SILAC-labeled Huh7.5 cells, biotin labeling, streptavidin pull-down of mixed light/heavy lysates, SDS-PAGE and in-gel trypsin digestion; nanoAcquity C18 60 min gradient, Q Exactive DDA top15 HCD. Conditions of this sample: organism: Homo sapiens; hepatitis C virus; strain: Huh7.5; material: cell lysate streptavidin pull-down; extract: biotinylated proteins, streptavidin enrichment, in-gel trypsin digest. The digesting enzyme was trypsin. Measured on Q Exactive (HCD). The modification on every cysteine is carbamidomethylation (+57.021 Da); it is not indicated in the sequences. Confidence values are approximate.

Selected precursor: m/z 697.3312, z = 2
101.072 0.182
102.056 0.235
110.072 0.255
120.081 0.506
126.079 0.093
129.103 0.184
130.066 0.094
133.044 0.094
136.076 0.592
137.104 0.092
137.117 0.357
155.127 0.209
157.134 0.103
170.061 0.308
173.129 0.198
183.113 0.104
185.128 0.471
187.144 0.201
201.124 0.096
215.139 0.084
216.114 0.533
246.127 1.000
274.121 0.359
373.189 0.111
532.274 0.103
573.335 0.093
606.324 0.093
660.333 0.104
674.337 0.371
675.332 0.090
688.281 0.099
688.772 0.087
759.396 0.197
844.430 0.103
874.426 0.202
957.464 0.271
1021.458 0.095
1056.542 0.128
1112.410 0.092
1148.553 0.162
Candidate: CLVM[+15.9949]DVQAFER[+10.0083] - secure, 99%
PTMs: oxidation on M4 and a heavy SILAC label on R11
Elemental formula: C52[13C]6H94N12[15N]4O19S2
Theoretical neutral mass: 1392.6405 Da
Error: +5.2 ppm
Bonds covered: 7 of 10
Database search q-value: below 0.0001
Protein match: cAMP-dependent protein kinase type II-alpha regulatory subunit (PRKAR2A, P13861)
Position in protein: 359-369
Assigned peaks:
101.072 0.182 "Q immonium"
102.056 0.235 "E immonium"
110.072 0.255 "unassigned"
120.081 0.506 "F immonium"
126.079 0.093 "unassigned"
129.103 0.184 "unassigned"
130.066 0.094 "unassigned"
133.044 0.094 "a1"
136.076 0.592 "unassigned"
137.104 0.092 "unassigned"
137.117 0.357 "unassigned"
155.127 0.209 "unassigned"
157.134 0.103 "unassigned"
170.061 0.308 "unassigned"
173.129 0.198 "unassigned"
183.113 0.104 "unassigned"
185.128 0.471 "y1"
187.144 0.201 "unassigned"
201.124 0.096 "unassigned"
215.139 0.084 "unassigned"
216.114 0.533 "unassigned"
246.127 1.000 "a2"
274.121 0.359 "b2"
373.189 0.111 "b3"
532.274 0.103 "y4"
573.335 0.093 "unassigned"
606.324 0.093 "unassigned"
660.333 0.104 "y5"
674.337 0.371 "unassigned"
675.332 0.090 "unassigned"
688.281 0.099 "unassigned"
688.772 0.087 "unassigned"
759.396 0.197 "y6"
844.430 0.103 "unassigned"
874.426 0.202 "y7"
957.464 0.271 "y8-CH4SO"
1021.458 0.095 "y8"
1056.542 0.128 "unassigned"
1112.410 0.092 "unassigned"
1148.553 0.162 "unassigned"